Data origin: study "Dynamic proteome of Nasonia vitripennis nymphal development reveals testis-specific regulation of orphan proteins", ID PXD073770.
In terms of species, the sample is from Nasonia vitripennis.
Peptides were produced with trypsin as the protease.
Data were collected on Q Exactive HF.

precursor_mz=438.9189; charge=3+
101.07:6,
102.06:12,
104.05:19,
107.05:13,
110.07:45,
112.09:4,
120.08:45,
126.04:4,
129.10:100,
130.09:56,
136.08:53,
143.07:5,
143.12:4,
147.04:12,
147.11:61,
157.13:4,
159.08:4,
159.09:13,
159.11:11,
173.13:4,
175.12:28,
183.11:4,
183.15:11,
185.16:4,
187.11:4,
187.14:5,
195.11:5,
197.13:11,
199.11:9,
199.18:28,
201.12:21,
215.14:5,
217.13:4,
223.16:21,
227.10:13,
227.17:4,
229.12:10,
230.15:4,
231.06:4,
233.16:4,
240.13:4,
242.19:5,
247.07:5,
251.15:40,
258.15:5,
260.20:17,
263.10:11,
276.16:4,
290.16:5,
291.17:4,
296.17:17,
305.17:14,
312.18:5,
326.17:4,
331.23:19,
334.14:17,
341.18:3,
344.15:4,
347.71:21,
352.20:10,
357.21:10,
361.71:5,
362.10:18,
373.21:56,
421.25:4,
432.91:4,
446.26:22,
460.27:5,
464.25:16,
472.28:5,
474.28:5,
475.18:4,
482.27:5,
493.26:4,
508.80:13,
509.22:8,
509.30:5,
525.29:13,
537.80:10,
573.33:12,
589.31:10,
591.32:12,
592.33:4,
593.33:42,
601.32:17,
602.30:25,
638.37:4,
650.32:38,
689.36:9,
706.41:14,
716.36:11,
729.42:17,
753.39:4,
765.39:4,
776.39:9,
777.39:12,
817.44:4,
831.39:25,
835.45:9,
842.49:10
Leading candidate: HLTKEIFDALK
Reliability: 99%
Modifications: none
Calculated mass: 1313.7343 Da
Cleavages seen: 9 of 10
Peak labels: 102.06 imm. E; 110.07 imm. H; 120.08 imm. F; 129.10 y1-H2O; 130.09 y1-NH3; 147.11 y1; 223.16 a2; 242.19 y2-H2O; 251.15 b2; 260.20 y2; 296.17 b5-H2O++; 305.17 b5++; 331.23 y3; 334.14 internal-FDA; 352.20 b3; 361.71 b6++; 432.91 prec-H2O+++; 446.26 y4; 472.28 internal-LTKE; 593.33 y5; 706.41 y6; 817.44 y7-H2O; 835.45 y7
Probably mixed in: IDDMIKLDPEK/3 at m/z 439.56, with 229.12 b2; 276.16 y2; 344.15 b3; 373.21 y3; 475.18 b4; 601.32 y5; 716.36 b6; 729.42 y6; 842.49 y7